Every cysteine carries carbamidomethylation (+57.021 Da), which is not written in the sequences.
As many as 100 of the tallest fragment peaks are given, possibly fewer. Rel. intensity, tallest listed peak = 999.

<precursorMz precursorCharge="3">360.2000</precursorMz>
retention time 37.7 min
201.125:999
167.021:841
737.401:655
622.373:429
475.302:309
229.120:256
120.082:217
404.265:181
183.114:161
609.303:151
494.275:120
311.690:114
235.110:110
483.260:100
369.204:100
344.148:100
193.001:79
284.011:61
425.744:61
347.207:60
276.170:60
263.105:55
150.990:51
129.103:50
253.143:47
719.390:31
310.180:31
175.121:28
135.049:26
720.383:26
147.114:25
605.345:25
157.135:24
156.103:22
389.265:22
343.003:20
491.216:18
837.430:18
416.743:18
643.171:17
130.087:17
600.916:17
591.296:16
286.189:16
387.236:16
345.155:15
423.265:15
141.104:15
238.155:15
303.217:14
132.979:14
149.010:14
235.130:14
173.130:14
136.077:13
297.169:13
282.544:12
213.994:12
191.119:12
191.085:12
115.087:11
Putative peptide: LDIDFATRK (prob. 90%)
Mods: none
Chemical formula: C48H79N13O15
Precursor error: -3.4 ppm
Matched intensity: 65%
Bonds covered: 8 of 8
Protein: Retinol-binding protein 2 (RBP2, P50120)
Protein positions: 24-32
Precursor neutral mass: 1077.578 Da
Identified fragments: 120.082 [imm F] | 129.103 [y1-H2O] | 130.087 [y1-NH3] | 147.114 [y1] | 201.125 [a2] | 229.120 [b2] | 235.110 [int. DF-CO] | 238.155 [y4 2+] | 263.105 [int. DF] | 286.189 [y2-NH3] | 303.217 [y2] | 311.690 [y5 2+] | 344.148 [int. DID] | 369.204 [y6 2+] | 387.236 [y3-NH3] | 404.265 [y3] | 416.743 [y7-H2O 2+] | 425.744 [y7 2+] | 475.302 [y4] | 483.260 [y8 2+] | 491.216 [int. DIDF] | 605.345 [y5-NH3] | 622.373 [y5] | 719.390 [y6-H2O] | 737.401 [y6]

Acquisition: The analysed material came from Homo sapiens. Fragmentation: HCD.